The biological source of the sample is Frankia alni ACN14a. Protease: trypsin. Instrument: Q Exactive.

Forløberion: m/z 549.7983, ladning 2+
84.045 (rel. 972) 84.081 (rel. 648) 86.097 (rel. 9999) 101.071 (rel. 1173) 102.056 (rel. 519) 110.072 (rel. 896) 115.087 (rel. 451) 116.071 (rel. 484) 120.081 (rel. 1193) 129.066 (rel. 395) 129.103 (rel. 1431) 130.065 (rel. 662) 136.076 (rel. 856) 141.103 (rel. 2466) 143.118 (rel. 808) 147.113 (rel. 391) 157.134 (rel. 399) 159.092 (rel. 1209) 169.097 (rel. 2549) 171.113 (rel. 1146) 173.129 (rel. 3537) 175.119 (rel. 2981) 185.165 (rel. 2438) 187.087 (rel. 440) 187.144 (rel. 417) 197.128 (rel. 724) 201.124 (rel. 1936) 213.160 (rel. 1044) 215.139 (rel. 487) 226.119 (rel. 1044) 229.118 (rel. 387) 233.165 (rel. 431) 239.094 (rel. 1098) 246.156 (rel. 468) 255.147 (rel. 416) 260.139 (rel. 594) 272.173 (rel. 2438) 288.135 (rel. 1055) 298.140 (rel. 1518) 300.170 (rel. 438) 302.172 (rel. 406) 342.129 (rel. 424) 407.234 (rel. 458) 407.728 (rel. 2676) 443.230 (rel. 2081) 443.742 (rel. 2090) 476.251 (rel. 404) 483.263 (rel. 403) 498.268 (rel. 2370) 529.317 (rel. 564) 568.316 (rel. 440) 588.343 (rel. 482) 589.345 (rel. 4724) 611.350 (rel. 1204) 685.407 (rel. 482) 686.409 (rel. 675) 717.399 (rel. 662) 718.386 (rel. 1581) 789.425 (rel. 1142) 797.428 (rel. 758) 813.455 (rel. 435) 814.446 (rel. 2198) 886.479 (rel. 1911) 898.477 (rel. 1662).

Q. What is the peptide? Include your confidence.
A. TVTWLPEPR - 99%

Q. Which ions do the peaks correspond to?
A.
- imm(E-H2O), 84.045
- imm(L/I), 86.097
- imm(E), 102.056
- imm(W), 159.092
- a2, 173.129
- y1, 175.119
- b2, 201.124
- y2-NH3, 255.147
- y2, 272.173
- b3, 302.172
- y4, 498.268
- y5, 611.350
- y6, 797.428
- y7, 898.477

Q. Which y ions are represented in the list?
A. y1, y2, y4, y5, y6 and y7.

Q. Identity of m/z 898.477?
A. The ion y7 accounts for m/z 898.477: the last 7 residues (TWLPEPR), charge 1+.

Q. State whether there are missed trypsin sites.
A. It has none.